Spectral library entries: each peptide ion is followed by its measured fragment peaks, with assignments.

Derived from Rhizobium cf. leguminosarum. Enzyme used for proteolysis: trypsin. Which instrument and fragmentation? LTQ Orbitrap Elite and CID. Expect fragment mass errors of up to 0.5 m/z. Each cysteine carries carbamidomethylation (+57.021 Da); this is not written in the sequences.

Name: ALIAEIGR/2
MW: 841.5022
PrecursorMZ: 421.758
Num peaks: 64
156.85 15 y1-H2O or a2
174.87 1
184.92 44 b2
185.75 1
197.74 1
212.92 28
231.92 7 y2
253.01 9
262.06 1
271.98 1
283.94 4
291.93 1
298.01 19 b3
307.78 2
326.03 2
326.57 2
327.52 2
329.52 40 y6(2+)
336.51 2
337.12 1
341.10 1
345.03 11 y3
352.99 1
355.09 2
369.09 10 b4
371.14 1
375.10 2
386.03 1
393.02 2
393.99 1
404.02 2
405.12 1
409.21 2
411.86 2
412.59 29 parent-H2O(2+)
412.99 8
462.10 1
468.10 2
470.05 1
472.16 3
474.04 21 y4
475.02 2 y4 M+1
482.03 1
488.21 3
498.17 8 b5
500.09 3
500.71 1
545.16 60 y5
546.17 6 y5 M+1
559.18 4
560.12 2
565.81 1
566.11 1
583.12 1
611.22 7 b6
612.17 1 b6 M+1
630.21 100
631.20 12
658.21 75 y6
659.14 9 y6 M+1
672.22 3
696.28 1
729.29 5
743.14 1
ID confidence: 99%